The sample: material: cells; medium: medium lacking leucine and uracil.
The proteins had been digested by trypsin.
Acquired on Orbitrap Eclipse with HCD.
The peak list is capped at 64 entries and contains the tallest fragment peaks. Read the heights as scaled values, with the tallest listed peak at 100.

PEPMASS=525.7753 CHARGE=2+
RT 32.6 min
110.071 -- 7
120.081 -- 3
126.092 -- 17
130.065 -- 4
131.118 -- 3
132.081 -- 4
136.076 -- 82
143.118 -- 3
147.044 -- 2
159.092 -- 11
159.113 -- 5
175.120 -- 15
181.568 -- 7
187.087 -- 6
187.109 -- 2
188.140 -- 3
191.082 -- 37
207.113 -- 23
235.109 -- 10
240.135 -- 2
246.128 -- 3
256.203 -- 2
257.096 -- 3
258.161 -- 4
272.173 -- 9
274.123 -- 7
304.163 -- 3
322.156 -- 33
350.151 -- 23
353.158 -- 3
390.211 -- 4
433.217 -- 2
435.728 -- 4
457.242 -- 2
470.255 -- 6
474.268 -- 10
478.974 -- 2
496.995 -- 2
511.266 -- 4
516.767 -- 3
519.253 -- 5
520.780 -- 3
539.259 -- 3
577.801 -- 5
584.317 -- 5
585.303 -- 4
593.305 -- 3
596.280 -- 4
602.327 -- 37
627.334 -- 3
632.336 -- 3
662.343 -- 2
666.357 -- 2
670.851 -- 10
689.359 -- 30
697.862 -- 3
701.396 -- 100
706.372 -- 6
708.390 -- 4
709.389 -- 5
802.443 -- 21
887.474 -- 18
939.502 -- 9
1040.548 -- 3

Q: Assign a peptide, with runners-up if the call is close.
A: YWVQK(ac)ER (prob. 0.99)

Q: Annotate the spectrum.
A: 126.092 -> Imm-K(ac)-NH3, 136.076 -> Imm-Y, 143.118 -> Imm-K(ac), 159.092 -> Imm-W, 175.120 -> y1, 304.163 -> y2, 322.156 -> a2, 350.151 -> b2, 435.728 -> y6-NH3++, 457.242 -> y3-NH3, 474.268 -> y3, 516.767 -> prec-H2O++, 584.317 -> y4-H2O, 585.303 -> y4-NH3, 602.327 -> y4, 701.396 -> y5, 887.474 -> y6
Further peaks fit a co-eluting peptide: YASVNTHLGIEQSR, charge 3, m/z 525.60; its peaks: 235.109 -> b2, 390.211 -> y3, 519.253 -> y4, 632.336 -> y5, 689.359 -> y6, 802.443 -> y7, 939.502 -> y8, 1040.548 -> y9